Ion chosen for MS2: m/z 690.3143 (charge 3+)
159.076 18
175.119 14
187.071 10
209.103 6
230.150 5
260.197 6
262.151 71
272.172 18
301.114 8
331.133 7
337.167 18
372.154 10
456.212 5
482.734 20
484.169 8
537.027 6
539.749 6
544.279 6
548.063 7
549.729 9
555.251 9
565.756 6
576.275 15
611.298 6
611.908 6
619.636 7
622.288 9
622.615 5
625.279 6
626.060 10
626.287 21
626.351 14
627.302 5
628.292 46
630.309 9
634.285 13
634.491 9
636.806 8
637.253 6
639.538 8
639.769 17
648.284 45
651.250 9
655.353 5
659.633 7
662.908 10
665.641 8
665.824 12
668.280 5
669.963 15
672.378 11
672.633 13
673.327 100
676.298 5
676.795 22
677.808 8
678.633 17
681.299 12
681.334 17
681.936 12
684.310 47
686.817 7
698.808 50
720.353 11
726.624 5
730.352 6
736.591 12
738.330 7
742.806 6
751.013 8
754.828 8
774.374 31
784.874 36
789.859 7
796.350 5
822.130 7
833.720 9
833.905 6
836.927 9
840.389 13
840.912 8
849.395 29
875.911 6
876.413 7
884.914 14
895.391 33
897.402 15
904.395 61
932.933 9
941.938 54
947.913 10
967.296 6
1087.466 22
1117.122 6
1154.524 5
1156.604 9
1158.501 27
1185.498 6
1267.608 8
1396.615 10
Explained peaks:
y(1) 175.12
y(2) 262.15
y(5) 576.28
y(6) 673.33
y(6)++ 337.17
y(7) 774.37
y(11)++ 627.30
y(13)++ 720.35
y(14)++ 784.87
y(15)++ 849.40
y(16)++ 884.91
y(17)++ 941.94
y(17)+++ 628.29
b(2) 187.07
b(3) 301.11
b(4) 372.15
b(10) 1087.47
b(11) 1158.50
b(12)++ 648.28
b(13) 1396.62
b(13)++ 698.81
b(17)++ 904.40
b(18)++ 947.91
y(9)-H2O++ 482.73
y(15)-H2O++ 840.39
y(16)-H2O++ 875.91
y(17)-H2O++ 932.93
b(5)-NH3 484.17
b(12)-NH3++ 639.77
b(14)-H2O++ 738.33
b(17)-H2O++ 895.39
a(2) 159.08
precursor-H2O+++ 684.31
int(AH) 209.10
y(16)-H2O++ iso1 876.41
Assignment: GENAEESVRDAHTPAQDSR
Assignment confidence: 0.99
Formula: C81H129N29O35
Precursor error: +0.2 ppm
Cleavages seen: 13 of 18
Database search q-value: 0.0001
Protein match: AP2 domain transcription factor AP2XII-1 (AP2XII1, S8EQW3)
Protein positions: 191-209
Protein's organism: Toxoplasma gondii
Observed mass: 2067.921 Da

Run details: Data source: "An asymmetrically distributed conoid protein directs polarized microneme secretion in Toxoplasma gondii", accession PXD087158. Species: Toxoplasma gondii ME49. Sample conditions: extract: streptavidin enrichment of biotinylated proteins, in-gel tryptic digest. Peptides were produced with trypsin as the protease.